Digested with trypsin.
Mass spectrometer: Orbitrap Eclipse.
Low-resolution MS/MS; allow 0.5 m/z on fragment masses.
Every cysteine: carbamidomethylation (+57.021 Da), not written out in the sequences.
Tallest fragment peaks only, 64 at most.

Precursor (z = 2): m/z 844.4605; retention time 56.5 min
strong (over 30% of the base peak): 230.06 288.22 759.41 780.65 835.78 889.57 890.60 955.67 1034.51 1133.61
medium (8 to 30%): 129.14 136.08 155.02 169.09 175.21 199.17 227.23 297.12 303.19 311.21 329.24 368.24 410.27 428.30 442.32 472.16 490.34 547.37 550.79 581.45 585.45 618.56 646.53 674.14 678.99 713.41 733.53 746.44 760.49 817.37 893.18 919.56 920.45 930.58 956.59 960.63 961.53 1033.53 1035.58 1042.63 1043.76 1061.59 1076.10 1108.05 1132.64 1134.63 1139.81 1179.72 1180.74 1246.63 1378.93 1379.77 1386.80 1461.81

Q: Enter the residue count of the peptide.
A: Number of residues: 17.

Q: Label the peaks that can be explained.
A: 175.21 [y1 +R], 288.22 [y2 +L], 955.67 [y9], 1042.63 [y10 +S], 1179.72 [y11 +H], 155.02 [b2 +GP], 297.12 [b4 +AA], 646.53 [b7 +VLH], 733.53 [b8 +S], 442.32 [y4-H2O], 368.24 [a5], 835.78 [p-H2O++], 956.59 [y9 M+1], 1180.74 [y11 M+1]

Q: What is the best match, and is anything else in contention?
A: GPAAVLHSPLSPTGDLR [0.98]

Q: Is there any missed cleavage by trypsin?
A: Zero.

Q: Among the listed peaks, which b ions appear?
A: b2, b4, b7 and b8.

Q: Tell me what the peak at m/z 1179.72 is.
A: The ion at m/z 1179.72 is y11, corresponding to the last 11 residues (HSPLSPTGDLR), charge 1+.

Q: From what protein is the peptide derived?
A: Pre-rRNA processing protein (TGME49_225125, S8GF05), residues 556 to 572.